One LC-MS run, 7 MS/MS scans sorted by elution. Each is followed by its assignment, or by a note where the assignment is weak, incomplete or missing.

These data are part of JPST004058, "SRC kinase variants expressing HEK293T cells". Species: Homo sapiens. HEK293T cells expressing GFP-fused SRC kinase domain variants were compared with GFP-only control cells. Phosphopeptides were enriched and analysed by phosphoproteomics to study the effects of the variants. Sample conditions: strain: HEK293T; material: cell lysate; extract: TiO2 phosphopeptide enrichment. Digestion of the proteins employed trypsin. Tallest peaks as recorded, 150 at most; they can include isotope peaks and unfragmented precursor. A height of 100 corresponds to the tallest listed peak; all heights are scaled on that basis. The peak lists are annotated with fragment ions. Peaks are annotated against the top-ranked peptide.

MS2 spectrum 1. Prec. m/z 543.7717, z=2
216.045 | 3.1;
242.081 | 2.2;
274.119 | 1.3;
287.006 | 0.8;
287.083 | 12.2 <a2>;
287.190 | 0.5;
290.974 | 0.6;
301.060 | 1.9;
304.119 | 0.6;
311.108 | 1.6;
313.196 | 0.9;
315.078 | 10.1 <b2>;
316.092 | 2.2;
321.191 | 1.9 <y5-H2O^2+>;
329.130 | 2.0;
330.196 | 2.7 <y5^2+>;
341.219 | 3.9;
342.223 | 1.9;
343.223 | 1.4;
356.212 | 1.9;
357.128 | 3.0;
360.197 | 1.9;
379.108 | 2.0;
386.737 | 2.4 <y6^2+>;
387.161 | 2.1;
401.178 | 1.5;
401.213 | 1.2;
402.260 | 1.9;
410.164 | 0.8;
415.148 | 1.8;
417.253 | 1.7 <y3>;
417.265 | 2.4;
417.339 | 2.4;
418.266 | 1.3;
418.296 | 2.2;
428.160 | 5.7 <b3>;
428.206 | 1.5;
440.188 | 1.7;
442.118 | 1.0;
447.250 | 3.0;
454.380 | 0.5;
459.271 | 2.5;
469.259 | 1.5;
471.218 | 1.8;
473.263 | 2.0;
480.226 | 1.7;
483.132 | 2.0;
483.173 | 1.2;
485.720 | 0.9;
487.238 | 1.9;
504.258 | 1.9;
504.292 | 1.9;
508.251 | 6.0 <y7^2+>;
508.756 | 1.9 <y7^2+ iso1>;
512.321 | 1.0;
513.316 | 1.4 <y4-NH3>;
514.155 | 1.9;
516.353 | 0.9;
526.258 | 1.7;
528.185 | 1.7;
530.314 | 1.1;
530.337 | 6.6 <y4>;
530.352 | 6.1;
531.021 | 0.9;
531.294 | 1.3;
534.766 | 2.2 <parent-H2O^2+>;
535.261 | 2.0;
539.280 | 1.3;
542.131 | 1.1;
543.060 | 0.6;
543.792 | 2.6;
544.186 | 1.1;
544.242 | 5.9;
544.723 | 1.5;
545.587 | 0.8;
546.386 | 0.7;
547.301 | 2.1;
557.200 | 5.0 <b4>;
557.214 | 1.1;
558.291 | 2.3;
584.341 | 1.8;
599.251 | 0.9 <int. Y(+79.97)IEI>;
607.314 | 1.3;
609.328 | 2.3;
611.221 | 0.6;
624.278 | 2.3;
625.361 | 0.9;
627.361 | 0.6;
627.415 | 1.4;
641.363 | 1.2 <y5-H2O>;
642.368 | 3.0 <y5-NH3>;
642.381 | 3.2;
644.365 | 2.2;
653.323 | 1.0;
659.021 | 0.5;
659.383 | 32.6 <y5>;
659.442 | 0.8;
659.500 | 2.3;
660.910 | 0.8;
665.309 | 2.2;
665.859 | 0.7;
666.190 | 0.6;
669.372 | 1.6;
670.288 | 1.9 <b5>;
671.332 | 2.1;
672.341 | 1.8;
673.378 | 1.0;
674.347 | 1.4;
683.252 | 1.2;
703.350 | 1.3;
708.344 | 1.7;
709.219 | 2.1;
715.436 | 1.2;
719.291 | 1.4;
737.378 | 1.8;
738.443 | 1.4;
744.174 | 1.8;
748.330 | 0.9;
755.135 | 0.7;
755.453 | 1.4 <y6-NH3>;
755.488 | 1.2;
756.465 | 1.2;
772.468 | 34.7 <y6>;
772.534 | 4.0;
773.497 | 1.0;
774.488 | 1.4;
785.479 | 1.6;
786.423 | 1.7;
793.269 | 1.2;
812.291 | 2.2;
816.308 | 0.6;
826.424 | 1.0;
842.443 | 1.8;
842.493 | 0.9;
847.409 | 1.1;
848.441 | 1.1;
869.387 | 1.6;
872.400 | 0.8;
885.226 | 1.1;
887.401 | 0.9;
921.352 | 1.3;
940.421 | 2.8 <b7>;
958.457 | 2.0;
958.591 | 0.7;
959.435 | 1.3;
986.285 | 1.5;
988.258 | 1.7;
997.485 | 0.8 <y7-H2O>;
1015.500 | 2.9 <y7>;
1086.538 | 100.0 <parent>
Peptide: AY(+79.97)IEINRK
Est. probability: 99%
Molecular formula: C45H76N13O16P; Protein's organism: Homo sapiens

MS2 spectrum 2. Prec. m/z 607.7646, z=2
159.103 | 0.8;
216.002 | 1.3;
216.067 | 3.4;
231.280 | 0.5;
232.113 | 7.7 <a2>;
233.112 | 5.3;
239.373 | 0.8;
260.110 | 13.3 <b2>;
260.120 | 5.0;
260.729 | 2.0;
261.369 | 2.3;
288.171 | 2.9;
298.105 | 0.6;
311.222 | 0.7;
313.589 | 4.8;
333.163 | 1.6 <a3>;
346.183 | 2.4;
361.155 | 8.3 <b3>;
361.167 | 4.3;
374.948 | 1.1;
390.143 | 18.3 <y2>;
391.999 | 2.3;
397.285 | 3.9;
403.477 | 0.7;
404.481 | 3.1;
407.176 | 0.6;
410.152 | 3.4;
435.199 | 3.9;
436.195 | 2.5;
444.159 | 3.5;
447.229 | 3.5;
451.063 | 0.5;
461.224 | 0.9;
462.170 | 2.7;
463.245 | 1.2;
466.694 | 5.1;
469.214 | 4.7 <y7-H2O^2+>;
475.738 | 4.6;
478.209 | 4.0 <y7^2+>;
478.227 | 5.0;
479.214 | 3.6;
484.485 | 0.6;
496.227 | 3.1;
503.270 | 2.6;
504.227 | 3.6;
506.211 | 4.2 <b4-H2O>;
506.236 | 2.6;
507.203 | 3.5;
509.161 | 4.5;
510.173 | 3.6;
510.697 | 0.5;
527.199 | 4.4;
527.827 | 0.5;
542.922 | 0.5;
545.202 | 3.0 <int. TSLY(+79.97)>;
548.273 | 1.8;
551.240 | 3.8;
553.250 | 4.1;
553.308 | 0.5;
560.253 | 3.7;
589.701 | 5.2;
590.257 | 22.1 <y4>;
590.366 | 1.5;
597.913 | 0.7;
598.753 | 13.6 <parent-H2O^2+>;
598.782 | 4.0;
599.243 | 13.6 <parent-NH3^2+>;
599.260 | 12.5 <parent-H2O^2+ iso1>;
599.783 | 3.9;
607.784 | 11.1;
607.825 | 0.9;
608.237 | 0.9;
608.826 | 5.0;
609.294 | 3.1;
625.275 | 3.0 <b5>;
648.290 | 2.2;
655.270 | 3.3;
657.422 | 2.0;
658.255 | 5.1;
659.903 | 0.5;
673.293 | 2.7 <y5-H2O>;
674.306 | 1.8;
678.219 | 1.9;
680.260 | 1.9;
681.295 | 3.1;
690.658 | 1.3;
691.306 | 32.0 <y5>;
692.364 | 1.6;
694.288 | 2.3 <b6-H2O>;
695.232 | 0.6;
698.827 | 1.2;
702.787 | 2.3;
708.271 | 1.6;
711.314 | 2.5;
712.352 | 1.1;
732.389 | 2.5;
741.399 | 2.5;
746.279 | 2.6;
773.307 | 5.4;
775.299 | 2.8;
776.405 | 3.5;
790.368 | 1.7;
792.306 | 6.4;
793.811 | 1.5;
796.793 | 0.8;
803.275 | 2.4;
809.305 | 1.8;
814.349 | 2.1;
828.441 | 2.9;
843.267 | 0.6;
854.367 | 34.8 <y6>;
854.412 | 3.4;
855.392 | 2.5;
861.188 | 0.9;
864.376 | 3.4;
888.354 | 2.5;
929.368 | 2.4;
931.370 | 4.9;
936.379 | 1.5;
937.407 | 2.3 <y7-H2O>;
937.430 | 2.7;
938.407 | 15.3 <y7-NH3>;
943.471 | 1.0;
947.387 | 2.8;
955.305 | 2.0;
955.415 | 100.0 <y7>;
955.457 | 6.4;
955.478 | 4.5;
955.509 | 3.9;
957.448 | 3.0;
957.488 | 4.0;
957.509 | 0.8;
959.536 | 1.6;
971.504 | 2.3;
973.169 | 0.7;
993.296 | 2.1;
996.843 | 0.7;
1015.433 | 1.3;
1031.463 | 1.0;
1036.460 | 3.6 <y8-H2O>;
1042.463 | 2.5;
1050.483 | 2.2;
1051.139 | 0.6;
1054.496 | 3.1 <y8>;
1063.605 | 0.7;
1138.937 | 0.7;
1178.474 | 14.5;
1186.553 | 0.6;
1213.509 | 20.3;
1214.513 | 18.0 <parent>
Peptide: C(+57.02)VTYTSLY(+79.97)K
Est. probability: 99%
Molecular formula: C51H80N11O19PS; Protein's organism: Homo sapiens

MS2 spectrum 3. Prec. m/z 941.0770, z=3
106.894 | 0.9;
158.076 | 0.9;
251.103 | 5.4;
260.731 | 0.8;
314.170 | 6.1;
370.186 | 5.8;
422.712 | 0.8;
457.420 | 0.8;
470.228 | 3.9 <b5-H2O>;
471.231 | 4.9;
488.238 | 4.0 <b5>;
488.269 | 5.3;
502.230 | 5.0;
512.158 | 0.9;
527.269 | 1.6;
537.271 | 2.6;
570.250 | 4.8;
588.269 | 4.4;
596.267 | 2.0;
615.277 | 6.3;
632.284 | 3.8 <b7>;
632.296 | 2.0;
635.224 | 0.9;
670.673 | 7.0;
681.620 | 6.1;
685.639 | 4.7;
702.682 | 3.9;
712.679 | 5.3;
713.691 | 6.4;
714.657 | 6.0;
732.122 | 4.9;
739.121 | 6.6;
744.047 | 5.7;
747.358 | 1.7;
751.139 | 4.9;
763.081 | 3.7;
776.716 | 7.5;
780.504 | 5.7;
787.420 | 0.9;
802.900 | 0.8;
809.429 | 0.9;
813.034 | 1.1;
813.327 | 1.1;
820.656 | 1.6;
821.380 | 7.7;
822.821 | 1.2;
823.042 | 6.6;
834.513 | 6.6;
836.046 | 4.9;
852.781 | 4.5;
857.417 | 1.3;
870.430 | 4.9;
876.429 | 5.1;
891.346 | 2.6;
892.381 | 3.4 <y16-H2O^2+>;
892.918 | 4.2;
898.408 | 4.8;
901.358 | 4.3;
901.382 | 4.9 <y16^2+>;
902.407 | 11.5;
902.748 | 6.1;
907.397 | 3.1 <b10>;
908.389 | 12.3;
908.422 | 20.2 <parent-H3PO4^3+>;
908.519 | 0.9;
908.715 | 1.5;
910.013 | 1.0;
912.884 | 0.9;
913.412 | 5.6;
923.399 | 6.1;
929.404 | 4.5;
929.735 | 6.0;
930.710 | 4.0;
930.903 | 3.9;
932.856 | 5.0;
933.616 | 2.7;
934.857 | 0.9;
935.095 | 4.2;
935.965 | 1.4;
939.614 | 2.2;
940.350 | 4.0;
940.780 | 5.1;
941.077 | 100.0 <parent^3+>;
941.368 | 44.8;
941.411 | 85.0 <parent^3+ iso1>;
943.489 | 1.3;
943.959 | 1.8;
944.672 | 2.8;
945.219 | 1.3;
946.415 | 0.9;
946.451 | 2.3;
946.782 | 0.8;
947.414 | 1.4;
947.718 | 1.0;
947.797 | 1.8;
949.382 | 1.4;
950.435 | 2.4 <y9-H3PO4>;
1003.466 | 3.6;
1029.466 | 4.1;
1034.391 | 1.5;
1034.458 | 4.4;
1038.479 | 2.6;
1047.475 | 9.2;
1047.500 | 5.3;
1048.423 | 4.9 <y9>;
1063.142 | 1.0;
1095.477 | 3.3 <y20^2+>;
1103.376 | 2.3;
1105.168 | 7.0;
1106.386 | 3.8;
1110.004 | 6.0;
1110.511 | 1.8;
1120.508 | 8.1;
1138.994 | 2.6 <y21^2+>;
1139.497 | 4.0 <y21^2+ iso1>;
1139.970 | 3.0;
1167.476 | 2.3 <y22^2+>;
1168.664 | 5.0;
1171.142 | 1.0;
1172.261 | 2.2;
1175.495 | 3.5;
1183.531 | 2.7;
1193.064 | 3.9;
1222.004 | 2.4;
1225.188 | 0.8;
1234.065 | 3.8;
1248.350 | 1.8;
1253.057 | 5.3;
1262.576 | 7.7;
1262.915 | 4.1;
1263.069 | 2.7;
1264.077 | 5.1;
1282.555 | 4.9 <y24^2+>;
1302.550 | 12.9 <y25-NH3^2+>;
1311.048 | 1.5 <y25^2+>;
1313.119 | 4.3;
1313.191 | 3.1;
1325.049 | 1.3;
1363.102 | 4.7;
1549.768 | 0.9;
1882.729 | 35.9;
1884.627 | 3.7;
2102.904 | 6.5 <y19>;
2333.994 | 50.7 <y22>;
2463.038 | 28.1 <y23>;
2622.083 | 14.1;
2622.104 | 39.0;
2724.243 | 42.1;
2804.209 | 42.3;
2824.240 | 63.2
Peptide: VTGTEGSSSTLVDYTSTSS(+79.97)TGGS(+79.97)PVRK
Est. probability: 30%
Other candidates: VTGTEGSSSTLVDYTSTSST(+79.97)GGS(+79.97)PVRK (25%); VTGTEGSSSTLVDY(+79.97)TSTSSTGGS(+79.97)PVRK (5%); VTGTEGSSSTLVDY(+79.97)TS(+79.97)TSSTGGSPVRK (5%)

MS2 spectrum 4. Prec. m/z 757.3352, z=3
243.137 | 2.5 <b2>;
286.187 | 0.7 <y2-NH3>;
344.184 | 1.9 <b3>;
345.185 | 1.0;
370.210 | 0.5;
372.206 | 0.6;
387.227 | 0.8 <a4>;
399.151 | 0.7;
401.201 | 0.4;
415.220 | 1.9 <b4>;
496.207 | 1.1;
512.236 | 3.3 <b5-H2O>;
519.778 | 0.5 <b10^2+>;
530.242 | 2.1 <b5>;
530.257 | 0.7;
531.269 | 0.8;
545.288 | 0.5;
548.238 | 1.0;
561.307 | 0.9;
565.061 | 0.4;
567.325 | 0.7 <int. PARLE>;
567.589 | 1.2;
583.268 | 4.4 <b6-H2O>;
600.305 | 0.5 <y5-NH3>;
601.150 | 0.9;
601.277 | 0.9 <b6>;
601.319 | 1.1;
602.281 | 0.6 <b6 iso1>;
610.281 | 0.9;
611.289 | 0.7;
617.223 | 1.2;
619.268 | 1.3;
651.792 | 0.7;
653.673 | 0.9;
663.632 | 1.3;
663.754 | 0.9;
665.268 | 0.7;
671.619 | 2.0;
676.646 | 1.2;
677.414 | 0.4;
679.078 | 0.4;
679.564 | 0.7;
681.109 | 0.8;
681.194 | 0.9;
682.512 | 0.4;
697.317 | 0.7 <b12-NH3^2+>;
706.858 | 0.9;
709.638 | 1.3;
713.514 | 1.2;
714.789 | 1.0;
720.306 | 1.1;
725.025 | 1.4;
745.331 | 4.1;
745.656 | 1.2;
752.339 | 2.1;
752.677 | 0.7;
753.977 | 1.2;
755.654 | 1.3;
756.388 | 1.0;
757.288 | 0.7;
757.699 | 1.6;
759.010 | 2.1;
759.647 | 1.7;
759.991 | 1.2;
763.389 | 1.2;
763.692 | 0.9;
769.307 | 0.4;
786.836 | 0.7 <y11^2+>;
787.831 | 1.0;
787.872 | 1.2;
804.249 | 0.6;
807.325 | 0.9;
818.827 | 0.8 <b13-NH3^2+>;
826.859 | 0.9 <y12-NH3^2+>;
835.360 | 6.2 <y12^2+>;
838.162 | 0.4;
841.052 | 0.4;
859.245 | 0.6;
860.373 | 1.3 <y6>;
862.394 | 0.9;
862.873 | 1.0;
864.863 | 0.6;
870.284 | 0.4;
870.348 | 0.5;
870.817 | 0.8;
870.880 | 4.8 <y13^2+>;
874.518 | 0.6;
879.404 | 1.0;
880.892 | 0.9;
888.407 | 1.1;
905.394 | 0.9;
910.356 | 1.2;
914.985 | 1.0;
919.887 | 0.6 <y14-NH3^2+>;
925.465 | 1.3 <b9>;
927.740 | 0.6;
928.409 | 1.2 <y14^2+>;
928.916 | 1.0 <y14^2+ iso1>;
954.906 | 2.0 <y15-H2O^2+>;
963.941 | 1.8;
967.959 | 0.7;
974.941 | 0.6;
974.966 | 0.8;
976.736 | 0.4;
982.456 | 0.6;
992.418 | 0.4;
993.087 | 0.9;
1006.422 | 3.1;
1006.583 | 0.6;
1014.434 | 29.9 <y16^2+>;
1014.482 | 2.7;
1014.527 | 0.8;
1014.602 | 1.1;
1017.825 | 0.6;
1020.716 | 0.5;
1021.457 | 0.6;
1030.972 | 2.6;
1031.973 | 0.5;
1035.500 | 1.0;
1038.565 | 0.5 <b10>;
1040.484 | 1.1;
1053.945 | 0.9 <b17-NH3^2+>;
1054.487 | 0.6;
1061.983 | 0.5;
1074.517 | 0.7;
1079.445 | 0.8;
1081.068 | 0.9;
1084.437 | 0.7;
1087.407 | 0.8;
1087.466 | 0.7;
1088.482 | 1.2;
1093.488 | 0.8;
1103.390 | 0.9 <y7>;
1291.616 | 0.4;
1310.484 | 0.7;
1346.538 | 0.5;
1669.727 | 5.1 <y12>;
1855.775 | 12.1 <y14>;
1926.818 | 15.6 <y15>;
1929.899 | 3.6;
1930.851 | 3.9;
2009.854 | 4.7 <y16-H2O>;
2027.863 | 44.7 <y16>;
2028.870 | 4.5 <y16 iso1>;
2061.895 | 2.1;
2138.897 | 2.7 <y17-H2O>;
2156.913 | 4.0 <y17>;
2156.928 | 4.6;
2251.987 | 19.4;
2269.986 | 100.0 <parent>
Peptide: LETADAPARLEY(+79.97)Y(+79.97)ENARK
Est. probability: 90%
Molecular formula: C92H146N26O37P2; Protein's organism: Homo sapiens

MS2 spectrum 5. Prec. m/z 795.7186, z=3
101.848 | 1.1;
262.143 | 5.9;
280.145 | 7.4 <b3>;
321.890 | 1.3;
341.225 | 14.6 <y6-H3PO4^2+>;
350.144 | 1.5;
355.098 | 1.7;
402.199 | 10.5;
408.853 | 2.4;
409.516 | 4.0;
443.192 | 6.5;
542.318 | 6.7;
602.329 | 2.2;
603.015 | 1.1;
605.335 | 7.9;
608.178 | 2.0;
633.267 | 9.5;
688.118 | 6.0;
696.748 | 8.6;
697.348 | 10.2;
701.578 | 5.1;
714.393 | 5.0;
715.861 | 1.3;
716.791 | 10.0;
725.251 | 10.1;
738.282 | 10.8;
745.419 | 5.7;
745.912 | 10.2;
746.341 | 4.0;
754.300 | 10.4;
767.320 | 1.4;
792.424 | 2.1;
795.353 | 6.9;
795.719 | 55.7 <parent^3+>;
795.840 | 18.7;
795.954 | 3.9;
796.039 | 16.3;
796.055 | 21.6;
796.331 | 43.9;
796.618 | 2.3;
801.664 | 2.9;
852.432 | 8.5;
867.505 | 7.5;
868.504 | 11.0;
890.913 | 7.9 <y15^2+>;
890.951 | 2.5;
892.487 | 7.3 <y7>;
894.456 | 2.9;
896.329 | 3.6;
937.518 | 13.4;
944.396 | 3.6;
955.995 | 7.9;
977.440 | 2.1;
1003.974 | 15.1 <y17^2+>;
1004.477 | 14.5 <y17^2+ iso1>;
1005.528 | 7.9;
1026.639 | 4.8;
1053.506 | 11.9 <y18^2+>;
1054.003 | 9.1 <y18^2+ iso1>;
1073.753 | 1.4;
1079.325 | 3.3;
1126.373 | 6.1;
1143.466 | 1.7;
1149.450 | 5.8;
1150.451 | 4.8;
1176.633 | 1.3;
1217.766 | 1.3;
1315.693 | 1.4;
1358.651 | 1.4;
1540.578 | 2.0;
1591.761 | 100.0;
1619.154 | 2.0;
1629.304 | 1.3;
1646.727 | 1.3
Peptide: AAHVPENSDTEQDVLT(+79.97)VKPVR
Est. probability: 70%
Other candidates: AAHVPENS(+79.97)DTEQDVLTVKPVR (10%); AAHVPENSDT(+79.97)EQDVLTVKPVR (5%)
Protein's organism: Homo sapiens

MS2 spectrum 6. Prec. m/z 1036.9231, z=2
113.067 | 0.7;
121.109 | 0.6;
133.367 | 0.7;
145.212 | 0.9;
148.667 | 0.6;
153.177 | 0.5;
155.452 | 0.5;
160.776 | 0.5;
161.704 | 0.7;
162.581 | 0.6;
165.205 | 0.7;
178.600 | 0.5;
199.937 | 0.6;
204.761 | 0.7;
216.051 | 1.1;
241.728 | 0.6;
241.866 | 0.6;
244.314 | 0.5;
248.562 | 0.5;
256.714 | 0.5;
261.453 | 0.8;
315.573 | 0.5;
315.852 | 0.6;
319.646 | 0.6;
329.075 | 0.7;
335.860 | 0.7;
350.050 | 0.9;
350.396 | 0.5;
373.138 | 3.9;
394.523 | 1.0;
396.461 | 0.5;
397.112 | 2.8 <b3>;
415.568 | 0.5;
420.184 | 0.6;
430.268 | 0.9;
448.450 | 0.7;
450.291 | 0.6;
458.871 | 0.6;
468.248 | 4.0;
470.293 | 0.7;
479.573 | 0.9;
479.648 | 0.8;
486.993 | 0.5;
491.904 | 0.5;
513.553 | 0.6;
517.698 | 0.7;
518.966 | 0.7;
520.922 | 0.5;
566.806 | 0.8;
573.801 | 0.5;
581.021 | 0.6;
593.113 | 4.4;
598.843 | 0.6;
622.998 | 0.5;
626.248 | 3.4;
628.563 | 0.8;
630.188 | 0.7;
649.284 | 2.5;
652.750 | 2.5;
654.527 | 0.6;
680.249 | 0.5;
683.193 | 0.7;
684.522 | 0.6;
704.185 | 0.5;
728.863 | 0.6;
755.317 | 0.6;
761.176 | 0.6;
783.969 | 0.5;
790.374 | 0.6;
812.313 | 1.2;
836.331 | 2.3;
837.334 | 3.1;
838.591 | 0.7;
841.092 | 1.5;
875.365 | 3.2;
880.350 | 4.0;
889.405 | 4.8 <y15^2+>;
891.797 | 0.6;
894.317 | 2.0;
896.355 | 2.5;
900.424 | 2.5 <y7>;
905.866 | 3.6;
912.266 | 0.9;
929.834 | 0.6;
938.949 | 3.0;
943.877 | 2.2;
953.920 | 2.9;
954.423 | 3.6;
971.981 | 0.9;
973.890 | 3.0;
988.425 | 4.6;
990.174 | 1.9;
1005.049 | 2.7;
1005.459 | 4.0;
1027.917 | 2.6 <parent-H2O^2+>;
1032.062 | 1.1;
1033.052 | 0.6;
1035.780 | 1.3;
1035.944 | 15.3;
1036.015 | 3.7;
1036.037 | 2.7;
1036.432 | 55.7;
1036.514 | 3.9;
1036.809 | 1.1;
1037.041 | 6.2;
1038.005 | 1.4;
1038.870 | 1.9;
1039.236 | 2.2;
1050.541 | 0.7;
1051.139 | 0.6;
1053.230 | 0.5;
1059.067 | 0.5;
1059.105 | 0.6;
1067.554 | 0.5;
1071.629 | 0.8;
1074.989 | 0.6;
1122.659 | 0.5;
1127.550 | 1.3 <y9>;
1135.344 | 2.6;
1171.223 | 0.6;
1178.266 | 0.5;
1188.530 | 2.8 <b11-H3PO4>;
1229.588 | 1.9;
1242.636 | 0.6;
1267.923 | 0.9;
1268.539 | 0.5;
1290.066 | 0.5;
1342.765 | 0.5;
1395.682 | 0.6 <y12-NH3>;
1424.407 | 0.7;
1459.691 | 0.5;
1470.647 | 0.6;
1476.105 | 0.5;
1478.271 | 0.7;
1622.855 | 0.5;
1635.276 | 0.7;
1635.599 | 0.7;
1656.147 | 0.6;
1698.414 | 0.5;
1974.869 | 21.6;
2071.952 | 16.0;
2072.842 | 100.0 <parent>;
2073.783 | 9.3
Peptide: S(+79.97)QTPS(+79.97)PSTLNIDHMEQK
Est. probability: 45%
Other candidates: S(+79.97)QTPSPS(+79.97)TLNIDHMEQK (20%); S(+79.97)QTPSPST(+79.97)LNIDHMEQK (20%)
Protein's organism: Homo sapiens

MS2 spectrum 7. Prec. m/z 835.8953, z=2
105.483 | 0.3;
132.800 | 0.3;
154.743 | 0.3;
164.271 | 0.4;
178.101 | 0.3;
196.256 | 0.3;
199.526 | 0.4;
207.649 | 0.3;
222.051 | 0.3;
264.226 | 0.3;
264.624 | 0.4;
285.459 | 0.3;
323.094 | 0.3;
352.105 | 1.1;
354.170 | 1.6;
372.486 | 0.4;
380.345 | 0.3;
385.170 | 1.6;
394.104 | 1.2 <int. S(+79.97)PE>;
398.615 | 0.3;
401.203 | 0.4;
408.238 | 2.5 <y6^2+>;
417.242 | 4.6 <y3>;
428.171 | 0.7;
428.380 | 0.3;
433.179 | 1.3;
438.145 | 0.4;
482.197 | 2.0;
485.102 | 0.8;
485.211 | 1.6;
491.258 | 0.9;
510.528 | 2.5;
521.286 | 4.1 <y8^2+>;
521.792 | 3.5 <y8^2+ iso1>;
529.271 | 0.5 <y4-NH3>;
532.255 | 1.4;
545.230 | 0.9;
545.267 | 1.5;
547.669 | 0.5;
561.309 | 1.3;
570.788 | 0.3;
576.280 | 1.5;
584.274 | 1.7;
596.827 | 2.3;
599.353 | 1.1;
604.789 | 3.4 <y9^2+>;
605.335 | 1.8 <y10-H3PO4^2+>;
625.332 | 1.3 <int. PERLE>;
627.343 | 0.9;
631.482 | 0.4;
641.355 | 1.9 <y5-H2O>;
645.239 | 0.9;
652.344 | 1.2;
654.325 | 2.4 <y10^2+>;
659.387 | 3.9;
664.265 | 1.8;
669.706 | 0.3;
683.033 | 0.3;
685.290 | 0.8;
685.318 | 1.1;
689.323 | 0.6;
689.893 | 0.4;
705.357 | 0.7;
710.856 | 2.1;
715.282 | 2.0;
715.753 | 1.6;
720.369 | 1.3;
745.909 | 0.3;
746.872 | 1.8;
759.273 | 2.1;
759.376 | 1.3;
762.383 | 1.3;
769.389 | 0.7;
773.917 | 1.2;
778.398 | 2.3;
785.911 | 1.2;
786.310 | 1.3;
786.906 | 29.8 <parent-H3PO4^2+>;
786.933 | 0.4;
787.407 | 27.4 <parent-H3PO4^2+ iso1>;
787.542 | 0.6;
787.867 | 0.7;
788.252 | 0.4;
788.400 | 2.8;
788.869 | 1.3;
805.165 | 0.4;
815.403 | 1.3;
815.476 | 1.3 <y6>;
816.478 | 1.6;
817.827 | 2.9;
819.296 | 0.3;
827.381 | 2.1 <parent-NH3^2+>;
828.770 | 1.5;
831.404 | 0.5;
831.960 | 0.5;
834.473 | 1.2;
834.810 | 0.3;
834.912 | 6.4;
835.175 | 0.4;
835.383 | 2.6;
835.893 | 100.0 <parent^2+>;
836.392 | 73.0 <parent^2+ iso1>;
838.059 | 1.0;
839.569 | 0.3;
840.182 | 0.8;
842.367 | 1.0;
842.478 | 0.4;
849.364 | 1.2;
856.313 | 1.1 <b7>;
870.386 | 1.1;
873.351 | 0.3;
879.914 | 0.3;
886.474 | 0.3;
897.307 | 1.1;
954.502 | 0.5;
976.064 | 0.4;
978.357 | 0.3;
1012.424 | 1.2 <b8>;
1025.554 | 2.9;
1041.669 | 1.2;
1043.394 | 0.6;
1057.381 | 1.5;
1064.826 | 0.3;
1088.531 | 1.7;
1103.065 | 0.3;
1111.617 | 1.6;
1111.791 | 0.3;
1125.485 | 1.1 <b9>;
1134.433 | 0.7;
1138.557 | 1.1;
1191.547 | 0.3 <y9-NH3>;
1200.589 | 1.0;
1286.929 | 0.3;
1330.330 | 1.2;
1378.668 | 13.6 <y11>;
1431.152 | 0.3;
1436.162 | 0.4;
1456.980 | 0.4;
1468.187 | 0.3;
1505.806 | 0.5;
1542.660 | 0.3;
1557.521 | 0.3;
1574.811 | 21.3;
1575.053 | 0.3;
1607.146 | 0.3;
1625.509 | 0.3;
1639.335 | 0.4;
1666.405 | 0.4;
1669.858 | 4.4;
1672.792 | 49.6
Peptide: YEAVS(+79.97)PERLELER
Est. probability: 99%
Molecular formula: C69H112N19O27P; Protein's organism: Homo sapiens